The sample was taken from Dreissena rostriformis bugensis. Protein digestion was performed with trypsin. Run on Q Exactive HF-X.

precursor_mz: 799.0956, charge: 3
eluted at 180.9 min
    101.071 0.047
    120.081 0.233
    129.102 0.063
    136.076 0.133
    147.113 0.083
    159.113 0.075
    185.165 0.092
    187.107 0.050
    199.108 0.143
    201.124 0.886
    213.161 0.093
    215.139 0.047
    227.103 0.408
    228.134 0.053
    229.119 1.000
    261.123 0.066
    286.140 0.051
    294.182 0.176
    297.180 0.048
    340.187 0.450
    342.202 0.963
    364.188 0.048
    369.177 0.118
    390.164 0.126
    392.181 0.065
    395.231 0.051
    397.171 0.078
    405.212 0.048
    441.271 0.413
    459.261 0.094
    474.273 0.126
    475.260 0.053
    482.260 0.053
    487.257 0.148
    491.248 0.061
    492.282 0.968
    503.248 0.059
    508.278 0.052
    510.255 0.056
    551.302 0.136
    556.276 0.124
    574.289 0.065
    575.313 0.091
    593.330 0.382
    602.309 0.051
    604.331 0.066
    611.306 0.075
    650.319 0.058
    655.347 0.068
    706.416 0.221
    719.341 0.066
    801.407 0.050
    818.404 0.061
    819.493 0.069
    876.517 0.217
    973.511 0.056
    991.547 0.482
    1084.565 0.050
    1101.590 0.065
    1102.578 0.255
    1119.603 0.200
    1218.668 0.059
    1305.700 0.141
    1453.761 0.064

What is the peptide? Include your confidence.
DIVLYPELFSVQN[Deamidated]GLLTPTFK
Est. probability: 90%
Alternatives: DILVYPELFSVQN[Deamidated]GLLTPTFK [5%]
These differ by one swap of neighbours.

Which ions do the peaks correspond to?
Imm-Q (101.071), Imm-F (120.081), y1-H2O (129.102), Imm-Y (136.076), y1 (147.113), internal-SV-CO (159.113), internal-IV-CO (185.165), internal-SV (187.107), internal-TP (199.108), a2 (201.124), internal-IV (213.161), internal-LT (215.139), internal-PE (227.103), internal-VQ (228.134), b2 (229.119), internal-YP (261.123), internal-N[Deamidated]GL (286.140), y2 (294.182), internal-PEL (340.187), internal-YPE (390.164), y3 (395.231), b4 (441.271), y4-H2O (474.273), y4-NH3 (475.260), internal-PELF (487.257), y4 (492.282), internal-LYPE (503.248), y10-H2O 2+ (551.302), internal-PELFS (574.289), y5-H2O (575.313), y5 (593.330), b5 (604.331), y6 (706.416), y7 (819.493), y8 (876.517), y9 (991.547), y10-H2O (1101.590), y10-NH3 (1102.578), y10 (1119.603), y11 (1218.668), y12 (1305.700)

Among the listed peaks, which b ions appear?
b2, b4 and b5.

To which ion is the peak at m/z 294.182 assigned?
m/z 294.182, ion y2, the last 2 residues (FK), charge 1+.